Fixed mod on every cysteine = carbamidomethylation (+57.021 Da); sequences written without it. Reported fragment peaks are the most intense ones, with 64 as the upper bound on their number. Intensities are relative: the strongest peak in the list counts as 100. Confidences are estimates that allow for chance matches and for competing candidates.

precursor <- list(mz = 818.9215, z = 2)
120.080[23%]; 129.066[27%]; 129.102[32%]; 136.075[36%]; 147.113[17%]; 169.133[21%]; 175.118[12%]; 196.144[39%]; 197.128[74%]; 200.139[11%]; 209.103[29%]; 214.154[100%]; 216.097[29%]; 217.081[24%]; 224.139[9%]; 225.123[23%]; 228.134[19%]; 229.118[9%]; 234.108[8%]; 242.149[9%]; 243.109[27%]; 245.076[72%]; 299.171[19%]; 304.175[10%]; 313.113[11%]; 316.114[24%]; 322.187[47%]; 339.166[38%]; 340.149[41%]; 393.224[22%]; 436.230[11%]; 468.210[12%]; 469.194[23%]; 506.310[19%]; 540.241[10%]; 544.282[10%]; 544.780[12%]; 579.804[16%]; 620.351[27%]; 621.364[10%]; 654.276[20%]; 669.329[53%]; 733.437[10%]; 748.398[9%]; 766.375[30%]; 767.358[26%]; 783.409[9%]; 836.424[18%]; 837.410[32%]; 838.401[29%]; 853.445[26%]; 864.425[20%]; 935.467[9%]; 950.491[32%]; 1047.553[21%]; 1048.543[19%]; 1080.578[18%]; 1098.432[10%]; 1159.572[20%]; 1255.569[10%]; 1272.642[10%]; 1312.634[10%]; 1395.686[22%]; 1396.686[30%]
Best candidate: QIDEANLAIHALNQS
Estimated probability: 90%
Next best: none close
Formula: C69H113N21O25; Matched intensity: 63%; Cleavages seen: 5 of 14; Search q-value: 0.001; Precursor neutral mass: 1635.828 Da; Residues whose order the peaks leave open: Q1-I2, D3-A5, N6-L7, A8-I9, H10-N13, Q14-S15
Fragment ions:
* 234.11 = y2
* 669.33 = y6
* 853.45 = y8
* 1080.58 = y10
* 1395.69 = y13
* 242.15 = b2
* 216.10 = y2-H2O
* 217.08 = y2-NH3
* 836.42 = y8-NH3
* 224.14 = b2-H2O
* 225.12 = b2-NH3
* 339.17 = b3-H2O
* 340.15 = b3-NH3
* 468.21 = b4-H2O
* 469.19 = b4-NH3
* 654.28 = b6-NH3
* 766.38 = b7-H2O
* 767.36 = b7-NH3
* 837.41 = b8-H2O
* 950.49 = b9-H2O
* 544.28 = b10-H2O²⁺
* 1159.57 = b11-NH3
* 214.15 = a2
* 200.14 = NL-CO internal
* 209.10 = HA internal
* 228.13 = NL internal
* 229.12 = ID internal
* 243.11 = NQ internal
* 245.08 = DE internal
* 299.17 = ANL internal
* 316.11 = DEA internal
* 322.19 = AIH internal
* 393.22 = AIHA internal
* 436.23 = HALN internal
* 544.78 = b10-H2O²⁺ M+1
* 1396.69 = y13 M+1

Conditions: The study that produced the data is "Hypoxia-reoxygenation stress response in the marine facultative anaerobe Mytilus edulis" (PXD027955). The biological material was derived from Mytilus edulis. Experimental condition: material: digestive gland mitochondria; extract: phosphoprotein enrichment; treatment: hypoxia-reoxygenation (10 min anoxia, 15 min reoxygenation). Enzyme used for proteolysis: trypsin. The spectra were recorded on Q Exactive.